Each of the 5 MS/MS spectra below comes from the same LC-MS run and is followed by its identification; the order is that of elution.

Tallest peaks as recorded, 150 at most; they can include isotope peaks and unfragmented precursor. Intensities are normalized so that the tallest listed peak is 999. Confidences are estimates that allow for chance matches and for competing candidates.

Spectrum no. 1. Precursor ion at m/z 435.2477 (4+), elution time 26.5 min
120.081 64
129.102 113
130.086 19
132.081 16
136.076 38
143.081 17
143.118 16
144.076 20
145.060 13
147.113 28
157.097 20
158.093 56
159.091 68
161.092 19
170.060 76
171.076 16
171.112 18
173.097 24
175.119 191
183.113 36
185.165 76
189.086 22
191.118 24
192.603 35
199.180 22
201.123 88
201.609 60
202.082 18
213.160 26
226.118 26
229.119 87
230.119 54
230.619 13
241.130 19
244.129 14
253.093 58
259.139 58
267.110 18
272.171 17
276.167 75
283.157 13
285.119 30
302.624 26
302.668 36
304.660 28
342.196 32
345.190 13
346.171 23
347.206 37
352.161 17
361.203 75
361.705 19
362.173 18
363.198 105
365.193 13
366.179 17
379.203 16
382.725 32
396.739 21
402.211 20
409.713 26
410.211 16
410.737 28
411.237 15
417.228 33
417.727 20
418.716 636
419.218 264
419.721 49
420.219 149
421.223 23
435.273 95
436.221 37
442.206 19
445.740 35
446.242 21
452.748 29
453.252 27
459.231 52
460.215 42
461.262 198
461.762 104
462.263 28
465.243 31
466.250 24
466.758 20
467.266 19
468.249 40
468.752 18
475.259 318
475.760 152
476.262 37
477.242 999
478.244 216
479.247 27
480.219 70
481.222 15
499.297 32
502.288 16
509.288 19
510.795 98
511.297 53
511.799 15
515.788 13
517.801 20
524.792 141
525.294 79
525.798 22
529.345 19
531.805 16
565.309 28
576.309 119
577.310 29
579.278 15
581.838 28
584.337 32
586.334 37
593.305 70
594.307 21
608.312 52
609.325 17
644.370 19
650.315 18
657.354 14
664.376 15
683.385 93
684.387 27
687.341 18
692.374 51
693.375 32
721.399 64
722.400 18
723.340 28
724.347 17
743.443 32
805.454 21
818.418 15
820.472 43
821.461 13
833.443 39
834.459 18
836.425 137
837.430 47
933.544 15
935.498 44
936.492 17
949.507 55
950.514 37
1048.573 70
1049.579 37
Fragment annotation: 175.119 -> y1 +R, 276.167 -> y2 +T, 363.198 -> y3 +S, 477.242 -> y5 +GG, 576.309 -> y6 +V, 229.119 -> b2 +LD, 584.337 -> b6, 721.399 -> b7 +H, 361.203 -> b7++, 836.425 -> b8 +D, 418.716 -> b8++, 949.507 -> b9 +I, 475.259 -> b9++, 1048.573 -> b10 +V, 524.792 -> b10++, 158.093 -> y1-NH3, 259.139 -> y2-NH3, 345.190 -> y3-H2O, 346.171 -> y3-NH3, 173.097 -> y3-H2O++, 402.211 -> y4-H2O, 201.609 -> y4-H2O++, 459.231 -> y5-H2O, 460.215 -> y5-NH3, 468.249 -> b5-NH3, 818.418 -> b8-H2O, 409.713 -> b8-H2O++, 515.788 -> b10-H2O++, 201.123 -> a2, 129.102 -> int. VG-CO, 143.118 -> int. AV-CO, 145.060 -> int. GS, 157.097 -> int. VG, 161.092 -> int. ST-CO, 171.076 -> int. ST-H2O, 171.112 -> int. AV, 185.165 -> int. IV-CO, 189.086 -> int. ST, 202.082 -> int. GGS, 213.160 -> int. IV, 244.129 -> int. DK, 253.093 -> int. HD, 352.161 -> int. VHD, 365.193 -> int. GAVH, 366.179 -> int. HDI, 465.243 -> int. VHDI, 361.705 -> b7++ M+1, 410.211 -> b8-H2O++ M+1, 419.218 -> b8++ M+1, 419.721 -> b8++ M+2, 475.760 -> b9++ M+1, 476.262 -> b9++ M+2, 478.244 -> y5 M+1, 479.247 -> y5 M+2, 525.294 -> b10++ M+1, 525.798 -> b10++ M+2, 577.310 -> y6 M+1, 722.400 -> b7 M+1, 837.430 -> b8 M+1, 950.514 -> b9 M+1, 1049.579 -> b10 M+1
Proposed sequence: LDKGAVHDIVLVGGSTR with an M+1 precursor (very high)

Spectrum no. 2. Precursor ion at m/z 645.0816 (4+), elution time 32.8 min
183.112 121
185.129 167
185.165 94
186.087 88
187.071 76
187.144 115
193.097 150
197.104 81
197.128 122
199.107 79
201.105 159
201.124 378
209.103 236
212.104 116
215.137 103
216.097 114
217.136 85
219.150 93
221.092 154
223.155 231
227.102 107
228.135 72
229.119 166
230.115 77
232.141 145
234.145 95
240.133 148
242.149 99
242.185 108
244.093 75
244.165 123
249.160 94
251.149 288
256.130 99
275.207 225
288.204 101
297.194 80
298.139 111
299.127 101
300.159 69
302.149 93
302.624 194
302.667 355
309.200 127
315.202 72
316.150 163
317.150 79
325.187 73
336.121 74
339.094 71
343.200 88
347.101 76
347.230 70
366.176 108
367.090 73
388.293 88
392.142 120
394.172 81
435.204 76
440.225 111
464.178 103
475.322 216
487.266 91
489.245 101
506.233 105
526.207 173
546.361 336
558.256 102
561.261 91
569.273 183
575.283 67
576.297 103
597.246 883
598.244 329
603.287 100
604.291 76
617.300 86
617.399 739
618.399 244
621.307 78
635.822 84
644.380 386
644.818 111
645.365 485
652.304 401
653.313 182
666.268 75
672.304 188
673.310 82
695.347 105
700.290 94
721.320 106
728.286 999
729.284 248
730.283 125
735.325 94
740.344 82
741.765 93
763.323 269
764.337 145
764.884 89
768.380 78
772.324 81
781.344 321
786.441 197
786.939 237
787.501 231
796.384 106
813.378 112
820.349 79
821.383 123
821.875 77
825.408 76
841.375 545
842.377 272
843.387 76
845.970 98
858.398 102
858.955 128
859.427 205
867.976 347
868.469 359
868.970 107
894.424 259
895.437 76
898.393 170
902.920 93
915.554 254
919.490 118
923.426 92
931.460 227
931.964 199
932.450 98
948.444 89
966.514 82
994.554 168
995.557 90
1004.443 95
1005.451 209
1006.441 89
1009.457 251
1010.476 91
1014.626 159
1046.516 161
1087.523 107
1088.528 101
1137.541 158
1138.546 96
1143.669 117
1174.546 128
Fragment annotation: 275.207 -> y2 +KK, 388.293 -> y3 +L, 475.322 -> y4 +S, 546.361 -> y5 +A, 617.399 -> y6 +A, 309.200 -> y6++, 244.165 -> y7+++ +I, 787.501 -> y8 +G, 915.554 -> y10 +GA, 1014.626 -> y11 +V, 1143.669 -> y12 +E, 786.441 -> y16++, 867.976 -> y17++ +Y, 251.149 -> b2 +HI, 366.176 -> b3 +D, 526.207 -> b4 +C(cam), 597.246 -> b5 +A, 299.127 -> b5++, 728.286 -> b6 +M, 841.375 -> b7 +I, 1004.443 -> b8 +Y, 781.344 -> b13++, 923.426 -> b17++, 858.955 -> y17-H2O++, 772.324 -> b13-H2O++, 223.155 -> a2, 700.290 -> a6, 813.378 -> a7, 183.112 -> int. SL-H2O, 185.129 -> int. IA, 186.087 -> int. GAG, 193.097 -> int. YG-CO, 201.124 -> int. SL, 212.104 -> int. AAS-H2O, 216.097 -> int. NE-CO, 221.092 -> int. YG, 228.135 -> int. VGA, 229.119 -> int. ID, 230.115 -> int. AAS, 242.149 -> int. AGI, 242.185 -> int. LK, 244.093 -> int. NE, 343.200 -> int. IAAS, 347.101 -> int. DC(cam)A, 464.178 -> int. YGNE, 598.244 -> b5 M+1, 618.399 -> y6 M+1, 729.284 -> b6 M+1, 730.283 -> b6 M+2, 786.939 -> y16++ M+1, 842.377 -> b7 M+1, 843.387 -> b7 M+2, 1005.451 -> b8 M+1
Proposed sequence: HIDC(cam)AMIYGNEKEVGAGIAASLKK with an M+2 precursor (very high)

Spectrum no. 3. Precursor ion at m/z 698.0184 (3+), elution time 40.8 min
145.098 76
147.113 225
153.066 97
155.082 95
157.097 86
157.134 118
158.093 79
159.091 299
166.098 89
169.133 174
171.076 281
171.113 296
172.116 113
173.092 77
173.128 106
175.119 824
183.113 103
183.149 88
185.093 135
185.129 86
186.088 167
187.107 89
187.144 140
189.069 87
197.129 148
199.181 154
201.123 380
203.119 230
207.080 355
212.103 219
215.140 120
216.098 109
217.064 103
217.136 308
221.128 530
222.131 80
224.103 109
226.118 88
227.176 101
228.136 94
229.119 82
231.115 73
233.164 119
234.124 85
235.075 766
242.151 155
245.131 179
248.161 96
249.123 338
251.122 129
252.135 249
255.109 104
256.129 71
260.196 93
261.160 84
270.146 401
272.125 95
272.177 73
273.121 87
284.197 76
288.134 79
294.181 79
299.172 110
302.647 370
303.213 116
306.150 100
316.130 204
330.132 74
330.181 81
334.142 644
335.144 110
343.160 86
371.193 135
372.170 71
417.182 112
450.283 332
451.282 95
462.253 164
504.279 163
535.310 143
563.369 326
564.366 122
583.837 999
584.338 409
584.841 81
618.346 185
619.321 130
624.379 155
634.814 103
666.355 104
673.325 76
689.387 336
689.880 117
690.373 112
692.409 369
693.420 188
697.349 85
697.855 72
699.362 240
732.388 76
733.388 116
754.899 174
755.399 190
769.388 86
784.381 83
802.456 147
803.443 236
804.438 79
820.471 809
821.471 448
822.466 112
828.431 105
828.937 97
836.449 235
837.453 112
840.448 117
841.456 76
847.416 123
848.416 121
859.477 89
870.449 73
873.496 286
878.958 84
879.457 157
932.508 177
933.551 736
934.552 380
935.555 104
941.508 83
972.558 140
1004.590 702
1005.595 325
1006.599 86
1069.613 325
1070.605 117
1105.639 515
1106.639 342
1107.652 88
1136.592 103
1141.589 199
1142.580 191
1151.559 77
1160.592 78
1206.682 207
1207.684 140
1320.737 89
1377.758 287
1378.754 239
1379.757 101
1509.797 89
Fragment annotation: 175.119 -> y1 +R, 303.213 -> y2 +K, 450.283 -> y3 +F, 563.369 -> y4 +I, 692.409 -> y5 +E, 820.471 -> y6 +Q, 933.551 -> y7 +I, 1004.590 -> y8 +A, 1105.639 -> y9 +T, 1206.682 -> y10 +T, 1320.737 -> y11 +N, 1377.758 -> y12 +G, 689.387 -> y12++, 754.899 -> y13++ +M, 828.431 -> y14++ +F, 878.958 -> y15++ +T, 235.075 -> b2 +M(ox)S, 334.142 -> b3 +V, 158.093 -> y1-NH3, 802.456 -> y6-H2O, 803.443 -> y6-NH3, 870.449 -> y15-NH3++, 171.076 -> b2-CH4SO, 217.064 -> b2-H2O, 270.146 -> b3-CH4SO, 316.130 -> b3-H2O, 371.193 -> b4-CH4SO, 417.182 -> b4-H2O, 207.080 -> a2, 306.150 -> a3, 697.349 -> precursor+++, 145.098 -> int. TA-CO, 155.082 -> int. TA-H2O, 157.134 -> int. AI-CO, 173.092 -> int. TA, 173.128 -> int. VT-CO, 183.113 -> int. VT-H2O, 185.129 -> int. AI, 187.107 -> int. SV, 189.069 -> int. MG, 201.123 -> int. VT, 216.098 -> int. NT, 221.128 -> int. TF-CO, 231.115 -> int. TF-H2O, 233.164 -> int. IF-CO, 242.151 -> int. IQ, 249.123 -> int. TF, 255.109 -> int. GNT-H2O, 261.160 -> int. IF, 273.121 -> int. GNT, 222.131 -> int. TF-CO M+1, 335.144 -> b3 M+1, 451.282 -> y3 M+1, 755.399 -> y13++ M+1, 821.471 -> y6 M+1, 828.937 -> y14++ M+1, 879.457 -> y15++ M+1, 934.552 -> y7 M+1, 935.555 -> y7 M+2, 1005.595 -> y8 M+1, 1006.599 -> y8 M+2, 1106.639 -> y9 M+1, 1107.652 -> y9 M+2, 1207.684 -> y10 M+1, 1378.754 -> y12 M+1, 1379.757 -> y12 M+2
Proposed sequence: M(ox)SVTFMGNTTAIQEIFKR with an M+2 precursor (very high)

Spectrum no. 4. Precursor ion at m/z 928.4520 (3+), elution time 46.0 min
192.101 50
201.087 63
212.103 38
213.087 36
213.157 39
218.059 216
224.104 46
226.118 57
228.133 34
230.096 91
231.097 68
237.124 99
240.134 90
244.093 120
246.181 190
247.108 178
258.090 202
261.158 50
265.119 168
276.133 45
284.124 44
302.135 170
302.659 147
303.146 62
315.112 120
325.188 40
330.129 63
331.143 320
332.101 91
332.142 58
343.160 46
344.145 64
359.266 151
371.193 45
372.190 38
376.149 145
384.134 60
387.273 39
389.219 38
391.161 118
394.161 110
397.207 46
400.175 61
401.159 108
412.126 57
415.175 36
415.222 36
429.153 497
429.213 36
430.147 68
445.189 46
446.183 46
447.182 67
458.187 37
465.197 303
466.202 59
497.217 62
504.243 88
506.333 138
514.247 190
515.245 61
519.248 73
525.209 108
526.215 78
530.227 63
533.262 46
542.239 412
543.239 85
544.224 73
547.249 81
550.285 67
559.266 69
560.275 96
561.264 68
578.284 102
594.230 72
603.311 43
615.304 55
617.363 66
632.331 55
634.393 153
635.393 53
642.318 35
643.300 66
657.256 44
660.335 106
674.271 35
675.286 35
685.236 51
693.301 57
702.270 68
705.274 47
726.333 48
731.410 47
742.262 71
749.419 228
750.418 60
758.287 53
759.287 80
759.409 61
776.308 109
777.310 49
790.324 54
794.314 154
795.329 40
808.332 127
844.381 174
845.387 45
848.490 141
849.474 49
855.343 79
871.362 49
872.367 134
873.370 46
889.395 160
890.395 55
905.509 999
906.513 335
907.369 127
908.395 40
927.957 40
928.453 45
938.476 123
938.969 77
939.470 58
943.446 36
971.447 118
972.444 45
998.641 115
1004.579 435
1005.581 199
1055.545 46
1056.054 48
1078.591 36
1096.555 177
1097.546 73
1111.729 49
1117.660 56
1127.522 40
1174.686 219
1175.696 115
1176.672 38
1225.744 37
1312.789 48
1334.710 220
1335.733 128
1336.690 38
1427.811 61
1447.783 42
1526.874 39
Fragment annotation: 246.181 -> y2 +VK, 359.266 -> y3 +L, 506.333 -> y4 +F, 634.393 -> y5 +Q, 749.419 -> y6 +D, 848.490 -> y7 +V, 905.509 -> y8 +G, 1004.579 -> y9 +V, 1117.660 -> y10 +L, 1174.686 -> y11 +G, 1334.710 -> y12 +C(cam), 938.476 -> y17++, 265.119 -> b2 +YT, 394.161 -> b3 +E, 465.197 -> b4 +A, 578.284 -> b5 +I, 808.332 -> b7 +DD, 617.363 -> y5-NH3, 731.410 -> y6-H2O, 247.108 -> b2-H2O, 376.149 -> b3-H2O, 447.182 -> b4-H2O, 560.275 -> b5-H2O, 790.324 -> b7-H2O, 889.395 -> b8-H2O, 237.124 -> a2, 550.285 -> a5, 201.087 -> int. EA, 213.087 -> int. TE-H2O, 218.059 -> int. C(cam)G, 228.133 -> int. NI, 230.096 -> int. PC(cam)-CO, 231.097 -> int. TE, 244.093 -> int. DQ, 258.090 -> int. PC(cam), 261.158 -> int. FL, 276.133 -> int. QF, 284.124 -> int. TEA-H2O, 302.135 -> int. TEA, 315.112 -> int. PC(cam)G, 330.129 -> int. DDV, 331.143 -> int. IC(cam)G, 332.101 -> int. C(cam)GN, 343.160 -> int. VDQ, 344.145 -> int. IDD, 371.193 -> int. VGVD, 389.219 -> int. QFL, 391.161 -> int. DQF, 415.222 -> int. TEAI, 429.153 -> int. PC(cam)GN, 445.189 -> int. C(cam)GNI, 504.243 -> int. DQFL, 542.239 -> int. PC(cam)GNI, 702.270 -> int. PC(cam)GNIC(cam), 466.202 -> b4 M+1, 543.239 -> int. PC(cam)GNI M+1, 635.393 -> y5 M+1, 750.418 -> y6 M+1, 890.395 -> b8-H2O M+1, 906.513 -> y8 M+1, 1005.581 -> y9 M+1, 1175.696 -> y11 M+1
Proposed sequence: YTEAIDDVPC(cam)GNIC(cam)GLVGVDQFLVK with an M+1 precursor (very high)

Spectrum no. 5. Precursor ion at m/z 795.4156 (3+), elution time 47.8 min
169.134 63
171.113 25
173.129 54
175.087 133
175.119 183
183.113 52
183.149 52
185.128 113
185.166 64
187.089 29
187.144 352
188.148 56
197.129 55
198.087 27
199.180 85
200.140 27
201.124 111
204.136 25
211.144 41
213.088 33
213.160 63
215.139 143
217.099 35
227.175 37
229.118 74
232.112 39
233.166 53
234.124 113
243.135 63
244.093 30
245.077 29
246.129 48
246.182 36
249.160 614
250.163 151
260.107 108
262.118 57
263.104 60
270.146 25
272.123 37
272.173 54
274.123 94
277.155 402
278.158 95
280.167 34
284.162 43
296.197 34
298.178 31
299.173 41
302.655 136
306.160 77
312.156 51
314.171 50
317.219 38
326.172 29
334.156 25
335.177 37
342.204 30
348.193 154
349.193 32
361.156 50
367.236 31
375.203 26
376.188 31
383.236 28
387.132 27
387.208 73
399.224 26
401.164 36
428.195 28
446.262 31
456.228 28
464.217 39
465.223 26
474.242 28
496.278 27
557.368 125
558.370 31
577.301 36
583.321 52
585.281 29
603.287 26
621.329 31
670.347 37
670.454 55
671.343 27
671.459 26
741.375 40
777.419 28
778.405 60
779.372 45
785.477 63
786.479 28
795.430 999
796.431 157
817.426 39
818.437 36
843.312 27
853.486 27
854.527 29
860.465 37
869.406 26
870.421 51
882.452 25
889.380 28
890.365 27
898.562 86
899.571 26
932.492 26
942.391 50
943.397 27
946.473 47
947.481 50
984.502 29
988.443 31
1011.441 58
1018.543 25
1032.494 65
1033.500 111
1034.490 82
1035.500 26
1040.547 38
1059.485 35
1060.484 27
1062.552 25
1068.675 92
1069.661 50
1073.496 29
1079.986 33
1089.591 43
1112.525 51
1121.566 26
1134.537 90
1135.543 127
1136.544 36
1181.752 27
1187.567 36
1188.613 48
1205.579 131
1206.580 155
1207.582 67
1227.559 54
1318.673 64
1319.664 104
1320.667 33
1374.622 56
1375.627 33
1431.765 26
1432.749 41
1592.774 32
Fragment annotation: 246.182 -> y2 +VK, 317.219 -> y3 +A, 446.262 -> y4 +E, 583.321 -> y5 +H, 670.347 -> y6 +S, 817.426 -> y7 +F, 946.473 -> y8 +E, 1033.500 -> y9 +S, 1134.537 -> y10 +T, 1205.579 -> y11 +A, 603.287 -> y11++, 1318.673 -> y12 +L, 1431.765 -> y13 +L, 277.155 -> b2 +YL, 348.193 -> b3 +A, 1187.567 -> y11-H2O, 249.160 -> a2, 314.171 -> int. ALE, 361.156 -> int. SLC(cam), 387.208 -> int. LC(cam)L, 474.242 -> int. SLC(cam)L, 250.163 -> a2 M+1, 278.158 -> b2 M+1, 349.193 -> b3 M+1, 818.437 -> y7 M+1, 947.481 -> y8 M+1, 1135.543 -> y10 M+1, 1136.544 -> y10 M+2, 1206.580 -> y11 M+1, 1207.582 -> y11 M+2
Proposed sequence: YLALESLC(cam)LLATSEFSHEAVK with an M+3 precursor (high)

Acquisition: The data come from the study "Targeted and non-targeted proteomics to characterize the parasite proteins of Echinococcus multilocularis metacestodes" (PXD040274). Biological source: Echinococcus multilocularis. Protease for the digest: trypsin. Peptides were fragmented with HCD.